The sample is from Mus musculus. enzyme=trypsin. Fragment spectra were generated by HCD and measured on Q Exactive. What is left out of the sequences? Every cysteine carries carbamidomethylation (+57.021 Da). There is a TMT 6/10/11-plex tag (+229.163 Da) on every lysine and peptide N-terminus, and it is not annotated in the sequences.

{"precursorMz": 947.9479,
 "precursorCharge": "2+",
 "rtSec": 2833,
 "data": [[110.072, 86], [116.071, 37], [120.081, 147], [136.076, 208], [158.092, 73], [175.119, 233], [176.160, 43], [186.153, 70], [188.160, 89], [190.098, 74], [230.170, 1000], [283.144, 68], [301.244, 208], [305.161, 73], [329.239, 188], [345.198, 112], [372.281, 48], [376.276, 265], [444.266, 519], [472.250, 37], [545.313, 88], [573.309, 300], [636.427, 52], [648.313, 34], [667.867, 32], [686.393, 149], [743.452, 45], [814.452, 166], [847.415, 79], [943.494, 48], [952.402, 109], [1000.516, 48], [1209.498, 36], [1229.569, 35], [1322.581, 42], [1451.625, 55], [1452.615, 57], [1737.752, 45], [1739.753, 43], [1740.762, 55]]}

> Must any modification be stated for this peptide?
Yep: deamidation on Q3.

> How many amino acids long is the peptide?
Residue count: 13.

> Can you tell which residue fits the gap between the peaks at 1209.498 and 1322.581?
Taking the difference yields 113.083, in agreement with leucine or isoleucine (L/I), residue mass 113.084.

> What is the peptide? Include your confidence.
VDQ[+0.9840]LQEGCSYYFR
Confidence: 99%

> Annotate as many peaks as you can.
cleaved tag = 230.170; b2+ = 444.266; b3+ = 573.309; y1+ = 175.119; a1+ = 301.244; Imm-Y = 136.076; b1+ = 329.239; b5+ = 814.452; b4+ = 686.393; Imm-F = 120.081; y7+ = 952.402; a3+ = 545.313; y2-NH3+ = 305.161; y1-NH3+ = 158.092; y11+ = 1451.625; b7+ = 1000.516; b6+ = 943.494; y10+ = 1322.581; y9+ = 1209.498; b9-H2O+ = 1229.569; y4+ = 648.313

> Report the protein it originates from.
Titin (Ttn, A2ASS6), residues 23801 to 23813.

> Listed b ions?
b1, b2, b3, b4, b5, b6 and b7.

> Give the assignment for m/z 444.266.
Identity of m/z 444.266: b2+ - the first 2 residues (VD), charge 1+.

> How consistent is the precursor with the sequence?
theoretical_mz=947.9458; error=+2.2 ppm.